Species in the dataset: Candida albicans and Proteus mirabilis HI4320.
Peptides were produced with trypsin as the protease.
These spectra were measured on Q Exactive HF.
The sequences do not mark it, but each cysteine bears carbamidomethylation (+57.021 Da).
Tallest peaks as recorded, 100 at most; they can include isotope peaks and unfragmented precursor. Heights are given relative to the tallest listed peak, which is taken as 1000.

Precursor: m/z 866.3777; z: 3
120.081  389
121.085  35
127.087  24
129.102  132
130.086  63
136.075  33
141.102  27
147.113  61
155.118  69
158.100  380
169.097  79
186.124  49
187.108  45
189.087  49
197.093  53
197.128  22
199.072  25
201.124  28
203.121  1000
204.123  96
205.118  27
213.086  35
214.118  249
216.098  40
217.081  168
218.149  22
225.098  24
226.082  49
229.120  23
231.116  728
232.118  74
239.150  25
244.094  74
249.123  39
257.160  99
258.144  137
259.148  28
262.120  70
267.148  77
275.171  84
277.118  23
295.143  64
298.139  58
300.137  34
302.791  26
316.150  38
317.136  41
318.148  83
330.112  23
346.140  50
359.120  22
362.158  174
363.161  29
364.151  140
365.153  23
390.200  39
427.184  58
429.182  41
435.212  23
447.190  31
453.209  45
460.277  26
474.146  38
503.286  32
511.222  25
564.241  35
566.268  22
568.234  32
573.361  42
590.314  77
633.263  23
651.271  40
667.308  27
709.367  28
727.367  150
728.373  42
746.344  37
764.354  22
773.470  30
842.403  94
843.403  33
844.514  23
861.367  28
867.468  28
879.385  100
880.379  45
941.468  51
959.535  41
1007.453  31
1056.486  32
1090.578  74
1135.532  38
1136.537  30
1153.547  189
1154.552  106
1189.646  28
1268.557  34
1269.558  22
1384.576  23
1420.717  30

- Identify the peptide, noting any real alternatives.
    MVMVSEFFNEDDPDVDHSLDQK - 0.99

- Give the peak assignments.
  120.08: imm. F
121.09: imm. F 13C
129.10: y1-H2O
130.09: y1-NH3
147.11: y1
169.10: internal-VS-H2O
187.11: internal-VS
189.09: internal-SE-CO
199.07: internal-SE-H2O
201.12: internal-SL
203.12: a2
204.12: a2 13C
213.09: internal-DP
216.10: internal-NE-CO
217.08: internal-SE
225.10: internal-HS
226.08: internal-NE-H2O
229.12: internal-LD
231.12: b2
232.12: b2 13C
244.09: internal-NE
249.12: internal-EF-CO
257.16: y2-H2O
258.14: y2-NH3
259.15: y2-NH3 13C
262.12: internal-FN
267.15: internal-FF-CO
275.17: y2
277.12: internal-EF
295.14: internal-FF
298.14: internal-VSE-H2O
300.14: internal-MVS-H2O
316.15: internal-VSE
318.15: internal-MVS
346.14: internal-SEF-H2O
359.12: internal-NED
362.16: b3
363.16: b3 13C
364.15: internal-SEF
365.15: internal-SEF 13C
390.20: y3
427.18: internal-DPDV
447.19: internal-MVSE
453.21: internal-DHSL
474.15: internal-NEDD
503.29: y4
564.24: internal-PDVDH
590.31: y5
651.27: internal-PDVDHS
709.37: y6-H2O
727.37: y6
728.37: y6 13C
842.40: y7
843.40: y7 13C
941.47: y8
1056.49: y9
1135.53: y10-H2O
1136.54: y10-H2O 13C
1153.55: y10
1154.55: y10 13C
1268.56: y11
1269.56: y11 13C
Probably mixed in: VNVGSSVMDATVLEIAK/2 at m/z 866.96, with b2 214.12, y2 218.15, y4 460.28, y5 573.36, y8 844.51, y9 959.54, y10 1090.58, y11 1189.65